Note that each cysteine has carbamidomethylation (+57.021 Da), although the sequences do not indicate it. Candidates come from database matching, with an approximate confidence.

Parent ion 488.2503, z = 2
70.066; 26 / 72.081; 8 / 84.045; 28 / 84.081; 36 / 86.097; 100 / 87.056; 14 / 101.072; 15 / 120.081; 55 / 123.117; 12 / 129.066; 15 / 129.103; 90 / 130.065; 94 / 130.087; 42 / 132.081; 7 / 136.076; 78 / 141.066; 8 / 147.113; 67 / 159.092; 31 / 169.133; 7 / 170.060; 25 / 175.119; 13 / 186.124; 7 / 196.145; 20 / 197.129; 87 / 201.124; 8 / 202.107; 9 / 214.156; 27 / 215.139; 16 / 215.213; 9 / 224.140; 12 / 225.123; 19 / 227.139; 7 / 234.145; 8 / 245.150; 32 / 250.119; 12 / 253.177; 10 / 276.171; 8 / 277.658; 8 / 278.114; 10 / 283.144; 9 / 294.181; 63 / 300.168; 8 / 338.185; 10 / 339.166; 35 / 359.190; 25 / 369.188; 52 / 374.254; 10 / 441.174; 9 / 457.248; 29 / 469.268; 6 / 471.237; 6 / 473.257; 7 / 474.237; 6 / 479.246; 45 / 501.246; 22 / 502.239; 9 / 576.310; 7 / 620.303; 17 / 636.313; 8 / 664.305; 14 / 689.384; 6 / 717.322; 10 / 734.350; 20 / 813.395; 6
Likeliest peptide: QLNYYFK [near certain]
Formula: C48H66N10O12
Theoretical neutral mass: 974.4862 Da
Matched intensity: 58%
Cleavages seen: 5 of 6
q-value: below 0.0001
Species: Ectocarpus siliculosus
Order not fixed by the main ion series: Q1-L2
Matched peaks:
ion	m/z
y1	147.113
y2	294.181
y3	457.248
y4	620.303
y5	734.350
y1-H2O	129.103
y1-NH3	130.087
y2-H2O	276.171
y5-NH3	717.322
b2-H2O	224.140
b2-NH3	225.123
b3-H2O	338.185
b3-NH3	339.166
b4-H2O	501.246
b5-H2O	664.305
a1	101.072
a2	214.156
p-H2O++	479.246
internal-NY-CO	250.119
internal-NY	278.114
internal-NYY	441.174
Imm-Q-NH3	84.045
Imm-K-NH3	84.081
Imm-L/I	86.097
Imm-N	87.056
Imm-F	120.081
Imm-Y	136.076

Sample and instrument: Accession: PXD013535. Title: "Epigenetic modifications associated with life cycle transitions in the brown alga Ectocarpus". The material is from Ectocarpus siliculosus. Recorded for this sample: strain: Ec32; material: histones from isolated nuclei; extract: acid-extracted histones, SDS-PAGE gel band, protease digest. For digestion, trypsin was used. Acquisition: HCD on Q Exactive HF-X.